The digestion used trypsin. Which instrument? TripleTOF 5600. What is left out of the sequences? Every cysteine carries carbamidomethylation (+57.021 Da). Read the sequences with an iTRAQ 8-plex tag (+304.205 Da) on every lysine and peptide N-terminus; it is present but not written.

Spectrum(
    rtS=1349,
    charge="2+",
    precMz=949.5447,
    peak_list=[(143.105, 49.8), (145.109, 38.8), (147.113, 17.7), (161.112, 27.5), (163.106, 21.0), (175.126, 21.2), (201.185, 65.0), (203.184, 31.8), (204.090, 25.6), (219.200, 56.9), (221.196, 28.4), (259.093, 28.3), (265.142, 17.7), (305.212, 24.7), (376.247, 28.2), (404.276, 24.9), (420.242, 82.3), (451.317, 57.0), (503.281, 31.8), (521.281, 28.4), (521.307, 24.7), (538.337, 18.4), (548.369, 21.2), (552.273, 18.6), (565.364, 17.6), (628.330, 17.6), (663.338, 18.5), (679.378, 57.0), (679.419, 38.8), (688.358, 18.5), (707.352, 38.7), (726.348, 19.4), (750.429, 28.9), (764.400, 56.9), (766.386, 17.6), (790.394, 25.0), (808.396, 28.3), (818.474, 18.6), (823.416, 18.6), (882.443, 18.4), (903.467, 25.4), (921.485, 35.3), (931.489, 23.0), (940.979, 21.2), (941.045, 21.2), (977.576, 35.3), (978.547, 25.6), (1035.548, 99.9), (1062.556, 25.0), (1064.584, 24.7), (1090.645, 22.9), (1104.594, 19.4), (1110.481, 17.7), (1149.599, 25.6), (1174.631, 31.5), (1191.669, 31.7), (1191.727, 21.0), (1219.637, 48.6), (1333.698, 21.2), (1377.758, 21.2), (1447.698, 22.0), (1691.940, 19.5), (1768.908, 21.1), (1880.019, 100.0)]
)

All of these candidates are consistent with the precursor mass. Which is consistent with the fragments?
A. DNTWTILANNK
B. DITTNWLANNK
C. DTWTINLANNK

Answer: C
Ion types: b and y; matched: 6 for A, 6 for B and 11 for C.

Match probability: 0.99
Explained peaks:
- 451.317: y1
- 565.364: y2
- 750.429: y4
- 977.576: y6
- 1090.645: y7
- 1377.758: y9
- 420.242: b1
- 521.281: b2
- 707.352: b3
- 808.396: b4
- 921.485: b5
- 1035.548: b6
- 1219.637: b8
- 1333.698: b9
- 503.281: b2-H2O
- 790.394: b4-H2O
- 903.467: b5-H2O
- 679.378: a3
- 1191.669: a8
- 305.212: tag ion